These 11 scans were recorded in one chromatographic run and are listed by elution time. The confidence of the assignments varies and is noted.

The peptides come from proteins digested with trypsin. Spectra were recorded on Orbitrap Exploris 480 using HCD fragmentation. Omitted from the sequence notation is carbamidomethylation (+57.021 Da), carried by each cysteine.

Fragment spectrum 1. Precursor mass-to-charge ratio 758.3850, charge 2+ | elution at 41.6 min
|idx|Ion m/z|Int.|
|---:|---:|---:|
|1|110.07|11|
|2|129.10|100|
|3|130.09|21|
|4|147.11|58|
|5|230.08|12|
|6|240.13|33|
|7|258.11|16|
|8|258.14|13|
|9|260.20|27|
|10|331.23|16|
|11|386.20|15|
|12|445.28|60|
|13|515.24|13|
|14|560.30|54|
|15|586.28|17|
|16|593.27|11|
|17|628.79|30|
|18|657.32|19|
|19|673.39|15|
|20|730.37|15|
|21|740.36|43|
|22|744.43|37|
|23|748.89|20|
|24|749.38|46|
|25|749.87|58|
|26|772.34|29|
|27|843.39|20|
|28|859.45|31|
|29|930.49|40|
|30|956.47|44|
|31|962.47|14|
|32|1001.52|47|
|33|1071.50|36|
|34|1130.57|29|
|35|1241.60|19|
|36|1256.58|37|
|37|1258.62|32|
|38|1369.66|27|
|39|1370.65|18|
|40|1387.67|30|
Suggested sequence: unidentified
Neutral mass: 1514.755 Da

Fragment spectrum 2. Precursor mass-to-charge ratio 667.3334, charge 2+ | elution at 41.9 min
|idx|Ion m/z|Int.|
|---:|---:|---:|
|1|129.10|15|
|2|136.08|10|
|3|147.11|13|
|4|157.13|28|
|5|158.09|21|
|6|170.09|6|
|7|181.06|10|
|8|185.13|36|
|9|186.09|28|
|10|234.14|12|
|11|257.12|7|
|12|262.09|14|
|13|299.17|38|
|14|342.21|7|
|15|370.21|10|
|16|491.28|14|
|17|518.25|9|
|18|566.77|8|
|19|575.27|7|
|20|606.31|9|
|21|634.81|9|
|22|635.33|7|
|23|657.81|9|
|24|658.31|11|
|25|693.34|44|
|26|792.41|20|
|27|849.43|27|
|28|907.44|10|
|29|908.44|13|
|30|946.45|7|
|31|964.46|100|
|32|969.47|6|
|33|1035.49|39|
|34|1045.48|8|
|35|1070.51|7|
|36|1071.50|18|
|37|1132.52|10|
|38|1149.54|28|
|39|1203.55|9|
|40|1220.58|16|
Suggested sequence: no peptide assigned
Neutral mass: 1332.652 Da

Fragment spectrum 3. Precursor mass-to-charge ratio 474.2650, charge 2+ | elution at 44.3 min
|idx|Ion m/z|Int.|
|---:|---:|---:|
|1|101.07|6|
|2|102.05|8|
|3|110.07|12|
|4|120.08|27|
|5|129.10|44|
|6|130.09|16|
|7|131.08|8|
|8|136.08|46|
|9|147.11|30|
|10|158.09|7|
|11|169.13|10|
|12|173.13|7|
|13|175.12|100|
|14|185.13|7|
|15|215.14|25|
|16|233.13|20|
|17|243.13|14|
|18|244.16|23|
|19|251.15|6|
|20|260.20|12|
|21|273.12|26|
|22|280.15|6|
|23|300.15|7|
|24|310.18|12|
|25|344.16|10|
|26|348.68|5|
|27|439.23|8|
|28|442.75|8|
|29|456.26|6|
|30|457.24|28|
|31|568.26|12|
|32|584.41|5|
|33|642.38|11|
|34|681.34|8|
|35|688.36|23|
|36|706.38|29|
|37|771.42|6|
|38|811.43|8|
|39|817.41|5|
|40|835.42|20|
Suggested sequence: unassigned
Neutral mass: 946.515 Da

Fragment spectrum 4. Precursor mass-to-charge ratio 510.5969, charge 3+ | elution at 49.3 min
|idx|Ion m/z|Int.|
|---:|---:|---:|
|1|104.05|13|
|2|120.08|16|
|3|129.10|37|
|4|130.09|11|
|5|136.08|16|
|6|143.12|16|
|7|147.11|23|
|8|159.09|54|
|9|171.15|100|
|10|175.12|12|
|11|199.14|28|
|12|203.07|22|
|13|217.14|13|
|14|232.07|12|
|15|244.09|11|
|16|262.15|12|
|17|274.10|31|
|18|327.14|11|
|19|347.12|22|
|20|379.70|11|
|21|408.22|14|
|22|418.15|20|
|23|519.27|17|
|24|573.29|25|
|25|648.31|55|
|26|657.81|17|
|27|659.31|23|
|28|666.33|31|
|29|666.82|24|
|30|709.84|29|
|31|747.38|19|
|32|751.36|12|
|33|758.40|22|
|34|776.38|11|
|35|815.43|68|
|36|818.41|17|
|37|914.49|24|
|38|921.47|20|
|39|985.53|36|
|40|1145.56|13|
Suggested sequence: unidentified
Neutral mass: 1528.769 Da
Some peaks fit a peptide that may have been co-isolated: SDAVEASWR (2+), giving 175.12 (y1+) | 203.07 (b2+) | 274.10 (b3+) | 519.27 (y4+) | 648.31 (y5+) | 747.38 (y6+) | 818.41 (y7+)

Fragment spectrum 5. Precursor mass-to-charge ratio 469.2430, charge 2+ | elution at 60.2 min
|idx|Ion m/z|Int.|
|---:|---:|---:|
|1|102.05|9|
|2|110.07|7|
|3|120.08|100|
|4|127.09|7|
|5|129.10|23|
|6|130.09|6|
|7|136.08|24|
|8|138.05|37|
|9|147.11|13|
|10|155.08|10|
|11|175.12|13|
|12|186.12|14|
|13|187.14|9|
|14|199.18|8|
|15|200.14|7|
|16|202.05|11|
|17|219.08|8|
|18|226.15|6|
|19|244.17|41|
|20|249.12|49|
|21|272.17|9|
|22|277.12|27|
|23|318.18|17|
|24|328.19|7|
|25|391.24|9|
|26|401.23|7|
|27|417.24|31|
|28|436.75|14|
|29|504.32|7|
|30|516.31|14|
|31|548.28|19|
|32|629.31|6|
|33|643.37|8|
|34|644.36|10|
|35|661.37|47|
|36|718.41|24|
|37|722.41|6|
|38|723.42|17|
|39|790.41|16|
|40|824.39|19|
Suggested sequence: FELMVNGK, confident, 98%
Precursor mass error: -2.6 ppm; Explained intensity: 52%; Bonds covered: 6 of 7; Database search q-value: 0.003; Neutral mass: 936.471 Da
Assigned peaks: 147.11 (y1+ +K) | 318.18 (y3+ +NG) | 417.24 (y4+ +V) | 548.28 (y5+ +M) | 661.37 (y6+ +L) | 790.41 (y7+ +E) | 277.12 (b2+ +FE) | 129.10 (y1-H2O+) | 130.09 (y1-NH3+) | 186.12 (y2-H2O+) | 249.12 (a2+) | 102.05 (imm. E) | 120.08 (imm. F)

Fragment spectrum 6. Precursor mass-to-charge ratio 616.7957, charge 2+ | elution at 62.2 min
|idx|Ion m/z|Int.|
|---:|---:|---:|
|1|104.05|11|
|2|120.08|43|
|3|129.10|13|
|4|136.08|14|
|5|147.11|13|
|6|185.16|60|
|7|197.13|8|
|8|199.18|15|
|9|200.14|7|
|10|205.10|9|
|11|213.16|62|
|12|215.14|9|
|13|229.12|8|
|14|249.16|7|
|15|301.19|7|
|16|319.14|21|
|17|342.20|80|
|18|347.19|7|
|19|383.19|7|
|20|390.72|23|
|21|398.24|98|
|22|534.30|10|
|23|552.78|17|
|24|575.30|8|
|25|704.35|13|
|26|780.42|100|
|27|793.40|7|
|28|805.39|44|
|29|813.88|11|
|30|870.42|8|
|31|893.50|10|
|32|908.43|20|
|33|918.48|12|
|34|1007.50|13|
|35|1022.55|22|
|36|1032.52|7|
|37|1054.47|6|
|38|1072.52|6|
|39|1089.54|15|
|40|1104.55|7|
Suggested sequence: IDIMYAYSEK, possible, 40%; anything else, possible, 60%
Neutral mass: 1231.577 Da
Assigned peaks: 147.11 (y1+ +K) | 229.12 (b2+ +ID) | 342.20 (b3+ +I) | 870.42 (b7+) | 129.10 (y1-H2O+) | 104.05 (imm. M) | 136.08 (imm. Y)

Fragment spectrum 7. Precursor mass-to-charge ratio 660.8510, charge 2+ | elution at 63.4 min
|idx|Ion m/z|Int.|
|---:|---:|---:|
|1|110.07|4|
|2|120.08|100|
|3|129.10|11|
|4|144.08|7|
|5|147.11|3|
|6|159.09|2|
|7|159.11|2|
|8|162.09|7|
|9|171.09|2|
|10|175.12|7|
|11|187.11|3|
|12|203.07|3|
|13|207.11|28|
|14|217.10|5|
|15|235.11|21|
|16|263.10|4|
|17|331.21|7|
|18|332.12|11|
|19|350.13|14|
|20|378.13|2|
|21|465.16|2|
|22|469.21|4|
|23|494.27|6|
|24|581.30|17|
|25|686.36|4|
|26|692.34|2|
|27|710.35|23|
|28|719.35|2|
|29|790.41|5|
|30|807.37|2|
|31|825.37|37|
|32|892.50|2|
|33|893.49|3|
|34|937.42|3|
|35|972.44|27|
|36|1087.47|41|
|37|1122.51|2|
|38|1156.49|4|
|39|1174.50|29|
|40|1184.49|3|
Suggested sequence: no peptide assigned
Neutral mass: 1319.687 Da
Some peaks fit a peptide that may have been co-isolated: FSDFDESYGVR (2+), giving 175.12 (y1+) | 235.11 (b2+) | 331.21 (y3+) | 350.13 (b3+) | 494.27 (y4+) | 581.30 (y5+) | 710.35 (y6+) | 825.37 (y7+) | 972.44 (y8+) | 1087.47 (y9+) | 1174.50 (y10+)

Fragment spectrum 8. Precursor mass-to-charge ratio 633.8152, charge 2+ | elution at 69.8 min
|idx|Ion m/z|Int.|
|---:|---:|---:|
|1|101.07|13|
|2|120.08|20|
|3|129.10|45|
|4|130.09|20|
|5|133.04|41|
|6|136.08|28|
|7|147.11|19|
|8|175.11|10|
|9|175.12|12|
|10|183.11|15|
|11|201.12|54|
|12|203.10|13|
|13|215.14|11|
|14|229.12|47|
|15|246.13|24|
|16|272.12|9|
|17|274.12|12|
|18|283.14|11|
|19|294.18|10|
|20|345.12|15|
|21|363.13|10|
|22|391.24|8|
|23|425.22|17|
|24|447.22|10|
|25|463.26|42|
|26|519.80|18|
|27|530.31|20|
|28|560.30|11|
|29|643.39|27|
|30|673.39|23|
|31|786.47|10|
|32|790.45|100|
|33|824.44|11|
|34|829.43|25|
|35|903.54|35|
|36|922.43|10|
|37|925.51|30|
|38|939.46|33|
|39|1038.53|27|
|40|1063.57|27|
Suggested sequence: no confident match
Neutral mass: 1265.616 Da
Some peaks fit a peptide that may have been co-isolated: TTCIFINQLR (2+), giving 175.12 (y1+) | 203.10 (b2+) | 363.13 (b3+) | 643.39 (y5+) | 790.45 (y6+) | 903.54 (y7+) | 1063.57 (y8+)

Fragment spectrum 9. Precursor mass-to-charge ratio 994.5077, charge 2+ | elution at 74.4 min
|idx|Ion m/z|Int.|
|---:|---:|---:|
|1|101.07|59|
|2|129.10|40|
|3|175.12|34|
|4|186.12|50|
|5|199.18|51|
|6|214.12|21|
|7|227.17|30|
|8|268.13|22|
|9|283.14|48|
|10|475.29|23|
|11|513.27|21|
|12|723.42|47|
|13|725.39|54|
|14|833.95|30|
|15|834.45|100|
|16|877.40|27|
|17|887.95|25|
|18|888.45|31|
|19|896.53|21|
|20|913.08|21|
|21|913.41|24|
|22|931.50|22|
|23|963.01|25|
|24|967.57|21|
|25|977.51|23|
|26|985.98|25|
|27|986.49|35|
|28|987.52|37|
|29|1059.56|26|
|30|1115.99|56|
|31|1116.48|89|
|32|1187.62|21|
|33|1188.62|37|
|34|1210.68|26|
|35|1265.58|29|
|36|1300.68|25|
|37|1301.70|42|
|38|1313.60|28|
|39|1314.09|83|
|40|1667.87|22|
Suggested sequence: none found
Neutral mass: 1987.001 Da

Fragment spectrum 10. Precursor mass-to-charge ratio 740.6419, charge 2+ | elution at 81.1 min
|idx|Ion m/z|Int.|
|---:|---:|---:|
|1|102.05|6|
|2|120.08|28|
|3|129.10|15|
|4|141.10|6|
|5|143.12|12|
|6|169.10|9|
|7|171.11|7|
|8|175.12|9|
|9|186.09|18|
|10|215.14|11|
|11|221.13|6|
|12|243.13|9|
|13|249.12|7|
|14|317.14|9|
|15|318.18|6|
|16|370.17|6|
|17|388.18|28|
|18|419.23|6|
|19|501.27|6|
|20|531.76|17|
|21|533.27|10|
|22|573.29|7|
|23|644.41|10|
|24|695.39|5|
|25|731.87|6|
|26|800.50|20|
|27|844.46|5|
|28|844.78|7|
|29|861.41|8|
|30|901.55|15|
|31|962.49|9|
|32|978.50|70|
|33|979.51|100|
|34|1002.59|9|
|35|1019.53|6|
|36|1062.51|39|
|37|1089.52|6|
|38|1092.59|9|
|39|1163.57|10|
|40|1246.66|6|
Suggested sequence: no confident match
Neutral mass: 1479.269 Da
Some peaks fit a peptide that may have been co-isolated: TTNALPGEFPYLR (2+), giving 175.12 (y1+) | 317.14 (b3+) | 388.18 (b4+) | 501.27 (b5+) | 695.39 (y5+) | 978.50 (y8+)

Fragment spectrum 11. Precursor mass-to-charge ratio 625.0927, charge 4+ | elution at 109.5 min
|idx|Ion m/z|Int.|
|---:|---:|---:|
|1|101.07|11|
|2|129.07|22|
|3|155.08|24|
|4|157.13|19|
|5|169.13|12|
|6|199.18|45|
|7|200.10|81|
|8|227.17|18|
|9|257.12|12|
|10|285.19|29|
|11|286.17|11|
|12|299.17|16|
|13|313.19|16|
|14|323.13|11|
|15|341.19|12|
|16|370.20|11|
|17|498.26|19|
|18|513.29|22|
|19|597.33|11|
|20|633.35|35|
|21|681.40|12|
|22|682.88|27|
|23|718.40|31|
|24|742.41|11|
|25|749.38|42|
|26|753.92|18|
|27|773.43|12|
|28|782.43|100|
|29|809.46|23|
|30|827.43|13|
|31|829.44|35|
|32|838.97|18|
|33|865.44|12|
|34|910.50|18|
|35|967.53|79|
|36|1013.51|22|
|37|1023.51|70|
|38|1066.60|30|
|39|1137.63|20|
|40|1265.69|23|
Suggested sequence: none found
Neutral mass: 2496.342 Da
Some peaks fit a peptide that may have been co-isolated: GAAIGAAVGAAVGTGAGVAIGHK (3+), giving 129.07 (b2+) | 200.10 (b3+) | 313.19 (b4+) | 681.40 (y7+) | 809.46 (y9+) | 910.50 (y10+) | 967.53 (y11+) | 1066.60 (y12+) | 1137.63 (y13+)